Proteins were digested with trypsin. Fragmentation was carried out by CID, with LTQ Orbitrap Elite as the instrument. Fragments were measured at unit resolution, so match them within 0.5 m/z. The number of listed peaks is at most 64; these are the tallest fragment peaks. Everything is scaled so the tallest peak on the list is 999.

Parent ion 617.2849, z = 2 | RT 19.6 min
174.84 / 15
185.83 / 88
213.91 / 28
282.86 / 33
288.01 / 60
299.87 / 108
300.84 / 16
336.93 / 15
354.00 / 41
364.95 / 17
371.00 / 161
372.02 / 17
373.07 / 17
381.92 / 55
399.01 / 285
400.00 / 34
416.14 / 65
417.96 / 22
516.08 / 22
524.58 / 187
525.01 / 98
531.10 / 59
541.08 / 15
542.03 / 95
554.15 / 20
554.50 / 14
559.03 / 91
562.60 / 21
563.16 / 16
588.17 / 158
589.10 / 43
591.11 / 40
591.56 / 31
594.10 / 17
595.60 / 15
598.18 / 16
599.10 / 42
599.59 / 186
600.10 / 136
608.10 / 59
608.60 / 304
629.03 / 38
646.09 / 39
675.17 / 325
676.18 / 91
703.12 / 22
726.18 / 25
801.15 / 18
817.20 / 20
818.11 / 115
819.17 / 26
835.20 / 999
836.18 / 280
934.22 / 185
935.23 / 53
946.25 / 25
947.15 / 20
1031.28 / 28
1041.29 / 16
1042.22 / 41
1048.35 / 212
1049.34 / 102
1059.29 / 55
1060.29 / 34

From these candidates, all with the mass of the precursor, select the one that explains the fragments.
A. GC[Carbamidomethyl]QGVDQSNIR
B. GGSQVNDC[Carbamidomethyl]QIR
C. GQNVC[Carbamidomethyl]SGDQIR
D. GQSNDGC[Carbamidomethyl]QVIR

C fits best. Matched b and y ions by option: 6 for A, 7 for B, 20 for C and 10 for D.

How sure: very strong, 99%
Explained peaks: 185.83 is b2; 282.86 is b3-NH3; 288.01 is y2; 299.87 is b3; 371.00 is a4; 381.92 is b4-NH3; 399.01 is b4; 400.00 is b4 isotope; 416.14 is y3; 417.96 is y7^2; 524.58 is y9^2; 531.10 is y4; 541.08 is b5-H2O; 542.03 is b5-NH3; 559.03 is b5; 588.17 is y5; 589.10 is y5 isotope; 608.60 is precursor-H2O^2; 629.03 is b6-NH3; 646.09 is b6; 675.17 is y6; 676.18 is y6 isotope; 703.12 is b7; 801.15 is b8-NH3; 817.20 is y7-H2O; 818.11 is b8; 819.17 is b8 isotope; 835.20 is y7; 836.18 is y7 isotope; 934.22 is y8; 935.23 is y8 isotope; 946.25 is b9; 1041.29 is b10-H2O; 1042.22 is b10-NH3; 1048.35 is y9; 1049.34 is y9 isotope; 1059.29 is b10; 1060.29 is b10 isotope